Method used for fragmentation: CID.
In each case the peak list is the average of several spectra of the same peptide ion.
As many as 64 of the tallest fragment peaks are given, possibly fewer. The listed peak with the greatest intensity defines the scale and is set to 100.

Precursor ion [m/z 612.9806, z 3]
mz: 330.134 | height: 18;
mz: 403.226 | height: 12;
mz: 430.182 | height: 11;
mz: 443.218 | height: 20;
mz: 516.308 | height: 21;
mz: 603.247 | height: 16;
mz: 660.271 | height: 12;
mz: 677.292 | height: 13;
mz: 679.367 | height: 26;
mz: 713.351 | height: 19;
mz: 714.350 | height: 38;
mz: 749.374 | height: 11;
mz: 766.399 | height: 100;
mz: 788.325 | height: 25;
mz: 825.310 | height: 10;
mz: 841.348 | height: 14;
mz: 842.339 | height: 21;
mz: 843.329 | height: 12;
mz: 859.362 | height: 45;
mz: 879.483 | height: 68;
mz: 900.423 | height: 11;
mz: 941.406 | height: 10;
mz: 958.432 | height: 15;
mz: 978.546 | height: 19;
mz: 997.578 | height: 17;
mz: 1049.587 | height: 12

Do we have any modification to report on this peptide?
Yes. What should be reported: carbamidomethylation on C5.

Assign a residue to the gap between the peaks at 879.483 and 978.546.
The observed gap, 99.063, agrees with the residue mass of valine (V), 99.068.

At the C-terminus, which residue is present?
K, that is, lysine.

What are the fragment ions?
b3: 330.134
y3: 403.226
b4: 443.218
y4: 516.308
b5: 603.247
b6: 660.271
y5: 679.367
y6-NH3: 749.374
y6: 766.399
b7: 788.325
b8-H2O: 841.348
b8-NH3: 842.339
b8-NH3+i: 843.329
b8: 859.362
y7: 879.483
b9-NH3: 941.406
b9: 958.432
y8: 978.546
y9: 1049.587

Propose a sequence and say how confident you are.
NSQLC[Carbamidomethyl]GQAVISYLQQK - 0.99

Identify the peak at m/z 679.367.
m/z 679.367 is labelled y5, which refers to the last 5 residues (YLQQK), charge 1+.

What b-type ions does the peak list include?
b3, b4, b5, b6, b7, b8 and b9.